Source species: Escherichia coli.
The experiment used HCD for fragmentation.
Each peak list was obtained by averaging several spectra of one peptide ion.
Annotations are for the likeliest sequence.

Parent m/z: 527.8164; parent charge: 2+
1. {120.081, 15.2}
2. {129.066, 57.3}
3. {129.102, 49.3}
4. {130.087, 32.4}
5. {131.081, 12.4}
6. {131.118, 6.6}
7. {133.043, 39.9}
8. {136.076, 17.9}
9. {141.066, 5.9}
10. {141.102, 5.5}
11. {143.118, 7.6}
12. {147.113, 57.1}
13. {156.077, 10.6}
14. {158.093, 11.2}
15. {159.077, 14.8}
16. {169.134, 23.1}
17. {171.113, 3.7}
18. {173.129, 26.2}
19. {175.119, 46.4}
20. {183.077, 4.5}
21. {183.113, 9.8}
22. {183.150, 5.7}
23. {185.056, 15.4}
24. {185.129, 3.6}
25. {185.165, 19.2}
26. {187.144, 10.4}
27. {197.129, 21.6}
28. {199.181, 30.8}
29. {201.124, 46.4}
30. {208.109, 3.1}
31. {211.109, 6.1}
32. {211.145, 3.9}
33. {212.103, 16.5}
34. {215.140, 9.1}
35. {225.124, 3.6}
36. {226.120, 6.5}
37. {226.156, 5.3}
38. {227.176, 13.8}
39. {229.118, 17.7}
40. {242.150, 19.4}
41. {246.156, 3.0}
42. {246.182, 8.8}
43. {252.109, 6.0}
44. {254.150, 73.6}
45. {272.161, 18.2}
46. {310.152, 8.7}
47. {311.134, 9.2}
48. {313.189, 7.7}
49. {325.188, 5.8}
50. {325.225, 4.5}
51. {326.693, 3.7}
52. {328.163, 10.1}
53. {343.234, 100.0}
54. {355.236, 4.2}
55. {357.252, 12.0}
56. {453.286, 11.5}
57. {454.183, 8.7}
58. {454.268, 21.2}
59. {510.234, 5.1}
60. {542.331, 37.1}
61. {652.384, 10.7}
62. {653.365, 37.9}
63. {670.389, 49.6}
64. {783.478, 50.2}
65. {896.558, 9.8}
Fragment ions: 147.113 (y1); 246.182 (y2); 343.234 (y3); 542.331 (y5); 670.389 (y6); 783.478 (y7); 896.558 (y8); 159.077 (b2); 272.161 (b3); 129.102 (y1-H2O); 130.087 (y1-NH3); 325.225 (y3-H2O); 453.286 (y4-H2O); 454.268 (y4-NH3); 653.365 (y6-NH3); 141.066 (b2-H2O); 254.150 (b3-H2O); 131.081 (a2); 169.134 (internal-PV-CO); 173.129 (internal-SL-CO); 183.113 (internal-SL-H2O); 197.129 (internal-PV); 199.181 (internal-LL-CO); 201.124 (internal-SL); 226.120 (internal-QP); 227.176 (internal-LL); 242.150 (internal-LQ); 313.189 (internal-LQA); 325.188 (internal-QPV); 328.163 (internal-QAQ); 355.236 (internal-LLQ)
Candidate sequences: {"ASLLQAQPVK": 0.99}
Mods: none | Elemental formula: C47H83N13O14 | Calculated monoisotopic mass: 1053.6182 Da | Backbone bonds with an ion: 7 of 9 | Residues whose order the peaks leave open: A1-S2, A6-Q7